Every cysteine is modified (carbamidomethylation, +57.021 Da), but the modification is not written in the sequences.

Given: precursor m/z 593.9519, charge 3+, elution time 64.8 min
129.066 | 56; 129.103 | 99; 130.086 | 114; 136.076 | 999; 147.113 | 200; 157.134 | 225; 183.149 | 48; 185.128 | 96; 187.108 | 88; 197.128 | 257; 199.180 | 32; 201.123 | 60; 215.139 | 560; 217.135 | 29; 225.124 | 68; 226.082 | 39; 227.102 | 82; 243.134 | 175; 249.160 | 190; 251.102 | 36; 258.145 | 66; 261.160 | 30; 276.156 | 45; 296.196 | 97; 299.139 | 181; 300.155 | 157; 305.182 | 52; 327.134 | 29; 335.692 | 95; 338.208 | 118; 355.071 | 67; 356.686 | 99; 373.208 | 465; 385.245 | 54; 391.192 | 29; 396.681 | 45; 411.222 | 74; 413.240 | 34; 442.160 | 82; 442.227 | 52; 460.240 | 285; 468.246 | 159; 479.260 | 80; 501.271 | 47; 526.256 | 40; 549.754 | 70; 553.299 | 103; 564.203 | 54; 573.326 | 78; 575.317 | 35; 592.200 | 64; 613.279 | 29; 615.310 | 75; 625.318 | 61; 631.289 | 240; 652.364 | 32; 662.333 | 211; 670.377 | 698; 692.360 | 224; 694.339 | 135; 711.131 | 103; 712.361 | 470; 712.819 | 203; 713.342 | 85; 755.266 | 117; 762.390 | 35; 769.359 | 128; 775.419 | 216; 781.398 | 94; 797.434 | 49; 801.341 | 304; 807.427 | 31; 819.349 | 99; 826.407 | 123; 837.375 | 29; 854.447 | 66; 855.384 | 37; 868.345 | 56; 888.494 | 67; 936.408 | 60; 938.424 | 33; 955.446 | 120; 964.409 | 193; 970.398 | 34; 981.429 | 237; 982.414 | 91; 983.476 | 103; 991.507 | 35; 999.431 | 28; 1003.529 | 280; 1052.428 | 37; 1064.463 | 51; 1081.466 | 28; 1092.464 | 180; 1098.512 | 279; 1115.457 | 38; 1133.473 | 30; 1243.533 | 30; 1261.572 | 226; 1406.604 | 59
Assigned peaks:
* 129.103 = y1-H2O
* 130.086 = y1-NH3
* 136.076 = imm. Y
* 147.113 = y1
* 187.108 = y3++
* 201.123 = internal LS
* 215.139 = a2
* 225.124 = b2-H2O
* 227.102 = internal PE
* 243.134 = b2
* 258.145 = y2-H2O
* 276.156 = y2
* 299.139 = internal YY-CO
* 327.134 = internal YY
* 335.692 = y6++
* 338.208 = b3-H2O
* 373.208 = y3
* 442.227 = y4-H2O
* 460.240 = y4
* 501.271 = b4-H2O
* 549.754 = y9++
* 553.299 = internal LLYY
* 573.326 = y5
* 592.200 = internal YD[+21.9819]YQ
* 631.289 = y10++
* 652.364 = y6-H2O
* 670.377 = y6
* 712.819 = y11++
* 769.359 = y12++
* 801.341 = b6-H2O
* 819.349 = b6
* 964.409 = b7-H2O
* 982.414 = b7
* 1092.464 = b8-H2O
* 1098.512 = y9
* 1261.572 = y10
Leading candidate: ELLYYDYQPLSPEK, carrying a sodium ion in place of a proton (+21.982 Da) at an undetermined site
Reliability: 90%
From protein: Formate dehydrogenase (SMACR_02657, A0A8S9A2M9) | Location: 264-277 | Taxon: Sordaria macrospora | Neutral mass: 1778.834 Da

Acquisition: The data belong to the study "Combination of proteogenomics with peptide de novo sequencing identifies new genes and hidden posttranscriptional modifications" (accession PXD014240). Species: Sordaria macrospora. Sample conditions: strain: R19027 (wild type); genotype: wild type; genome: PRJNA391581; material: mycelium; time: 7 days; medium: BMM liquid medium; method: trypsin digestion, pH 8. Proteolytic enzyme: trypsin.